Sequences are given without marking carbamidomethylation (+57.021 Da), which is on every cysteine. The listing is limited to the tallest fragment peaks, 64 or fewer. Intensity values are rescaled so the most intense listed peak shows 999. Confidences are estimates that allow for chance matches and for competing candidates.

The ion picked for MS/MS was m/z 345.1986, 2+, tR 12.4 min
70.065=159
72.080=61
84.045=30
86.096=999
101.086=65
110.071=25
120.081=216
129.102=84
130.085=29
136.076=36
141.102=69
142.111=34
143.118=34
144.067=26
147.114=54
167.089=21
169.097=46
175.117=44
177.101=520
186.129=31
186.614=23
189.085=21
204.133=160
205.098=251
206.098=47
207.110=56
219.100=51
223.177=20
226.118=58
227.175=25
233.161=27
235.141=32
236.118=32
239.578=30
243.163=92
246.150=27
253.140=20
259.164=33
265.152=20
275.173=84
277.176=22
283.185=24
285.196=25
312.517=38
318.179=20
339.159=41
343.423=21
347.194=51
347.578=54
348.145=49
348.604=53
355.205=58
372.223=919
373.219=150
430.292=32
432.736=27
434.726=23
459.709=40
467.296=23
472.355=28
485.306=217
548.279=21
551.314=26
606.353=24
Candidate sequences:
1. GFIPAGK (high, 98%)
Mods: none; Molecular formula: C33H52N8O8; Theoretical neutral mass: 688.3908 Da; Cleavages seen: 5 of 6; Species: Pseudomonas taiwanensis
Peaks accounted for:
| m/z | ion |
|---|---|
| 147.11 | y1 |
| 204.13 | y2 |
| 275.17 | y3 |
| 372.22 | y4 |
| 186.61 | y4²⁺ |
| 485.31 | y5 |
| 205.10 | b2 |
| 318.18 | b3 |
| 129.10 | y1-H2O |
| 130.09 | y1-NH3 |
| 355.21 | y4-NH3 |
| 177.10 | a2 |
| 141.10 | PA-CO internal |
| 169.10 | PA internal |
| 226.12 | PAG internal |
| 70.07 | immonium P |
| 86.10 | immonium L/I |
| 120.08 | immonium F |
| 206.10 | b2 M+1 |

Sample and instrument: Sample origin: Pseudomonas taiwanensis. The study tests whether the three respiratory-chain NADH dehydrogenases of the obligate aerobe Pseudomonas taiwanensis are essential, and how knocking out their genes affects physiology and metabolism. Proteomes of wild type and knockout strains were sampled at early, mid and late exponential growth. Experimental condition: strain: VLB120; material: cells. For digestion, trypsin was used. The mass spectrometer used for acquisition was 6550 iFunnel Q-TOF LC/MS.